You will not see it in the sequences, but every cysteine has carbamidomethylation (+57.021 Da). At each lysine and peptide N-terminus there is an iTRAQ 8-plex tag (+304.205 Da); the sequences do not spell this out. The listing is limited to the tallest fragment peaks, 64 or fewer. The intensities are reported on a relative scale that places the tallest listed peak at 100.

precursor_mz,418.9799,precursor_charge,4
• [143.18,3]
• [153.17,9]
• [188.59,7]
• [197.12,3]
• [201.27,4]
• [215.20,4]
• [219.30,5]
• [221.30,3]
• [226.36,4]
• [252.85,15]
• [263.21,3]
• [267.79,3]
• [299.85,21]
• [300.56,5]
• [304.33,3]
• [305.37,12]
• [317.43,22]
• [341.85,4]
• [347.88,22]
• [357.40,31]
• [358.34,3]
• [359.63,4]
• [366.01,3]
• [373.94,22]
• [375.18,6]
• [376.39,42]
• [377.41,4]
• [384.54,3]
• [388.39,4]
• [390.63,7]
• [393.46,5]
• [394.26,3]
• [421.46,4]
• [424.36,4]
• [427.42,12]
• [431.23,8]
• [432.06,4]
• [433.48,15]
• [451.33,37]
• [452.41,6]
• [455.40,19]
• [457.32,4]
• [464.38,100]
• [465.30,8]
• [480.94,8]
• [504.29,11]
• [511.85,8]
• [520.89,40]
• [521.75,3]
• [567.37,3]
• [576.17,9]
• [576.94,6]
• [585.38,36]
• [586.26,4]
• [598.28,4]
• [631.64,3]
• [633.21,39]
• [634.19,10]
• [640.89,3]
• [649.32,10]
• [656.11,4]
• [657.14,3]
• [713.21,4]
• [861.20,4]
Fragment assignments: 451.33 y_1+ +K, 598.28 y_2+ +M[Oxidation], 299.85 y_2++, 357.40 y_3++ +D, 464.38 y_5++ +DV, 520.89 y_6++ +L, 585.38 y_7++ +E, 649.32 y_8++ +Q, 376.39 b_1+ +A, 504.29 b_2+ +Q, 252.85 b_2++, 633.21 b_3+ +E, 317.43 b_3++, 373.94 b_4++ +L, 455.40 y_5-H2O++, 377.41 b_1+ 13C, 452.41 y_1+ 13C, 634.19 b_3+ 13C
Ranked matches:
* AQELDVDM[Oxidation]K (0.99)
Molecular formula: C57[13C]14H121N17[15N]2O24S | Calculated monoisotopic mass: 1671.8963 Da | Precursor mass error: -3.5 ppm | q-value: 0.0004 | Residues whose order the peaks leave open: D5-V6

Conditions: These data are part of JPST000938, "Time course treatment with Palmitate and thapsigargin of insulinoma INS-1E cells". The analysed material came from Rattus rattus. The sample: material: INS-1E insulinoma cells; strain: INS-1E. Protease used: trypsin. The instrument was LTQ Orbitrap Velos, and the fragmentation method was CID. Fragments were measured at unit resolution, so match them within 0.5 m/z.